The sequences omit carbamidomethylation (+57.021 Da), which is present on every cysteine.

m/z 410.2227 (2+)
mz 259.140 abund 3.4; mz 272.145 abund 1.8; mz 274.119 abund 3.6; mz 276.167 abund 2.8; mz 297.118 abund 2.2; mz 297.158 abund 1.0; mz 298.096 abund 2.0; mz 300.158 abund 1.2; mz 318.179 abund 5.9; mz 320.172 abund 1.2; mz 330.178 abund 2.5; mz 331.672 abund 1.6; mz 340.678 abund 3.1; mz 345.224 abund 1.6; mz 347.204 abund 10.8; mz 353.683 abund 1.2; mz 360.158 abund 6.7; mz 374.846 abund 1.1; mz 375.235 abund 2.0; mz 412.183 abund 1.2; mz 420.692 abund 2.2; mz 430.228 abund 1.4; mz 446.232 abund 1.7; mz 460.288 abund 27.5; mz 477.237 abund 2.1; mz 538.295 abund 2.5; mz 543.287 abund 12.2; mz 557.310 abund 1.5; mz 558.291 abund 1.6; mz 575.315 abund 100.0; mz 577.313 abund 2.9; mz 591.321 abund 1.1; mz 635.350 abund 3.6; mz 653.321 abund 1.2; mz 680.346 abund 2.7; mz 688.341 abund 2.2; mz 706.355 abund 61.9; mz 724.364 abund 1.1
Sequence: IMDLATR
Confidence: 99%
Chemical formula: C34H62N10O11S
Error: -1.4 ppm
Cleavages seen: 5 of 6
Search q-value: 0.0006
From protein: Propionyl-CoA carboxylase beta chain (pccB, Q1DDA0)
Location: 117-123
Measured neutral mass: 818.431 Da
Residues the ladder does not order: T6-R7
Fragment ions: 276.167 y2, 347.204 y3, 460.288 y4, 575.315 y5, 706.355 y6, 353.683 y6^2, 360.158 b3, 259.140 y2-NH3, 330.178 y3-NH3, 558.291 y5-NH3, 688.341 y6-H2O, 300.158 internal DLA

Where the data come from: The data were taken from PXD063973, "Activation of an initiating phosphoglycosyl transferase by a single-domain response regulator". Origin (species): Myxococcus xanthus DK 1622. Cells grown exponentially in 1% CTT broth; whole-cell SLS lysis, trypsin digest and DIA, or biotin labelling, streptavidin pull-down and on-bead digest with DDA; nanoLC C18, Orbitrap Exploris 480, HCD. Experimental condition: strain: DK1622 background; material: cells. Cleaved with trypsin. Fragment spectra were generated by HCD and measured on Orbitrap Exploris 480.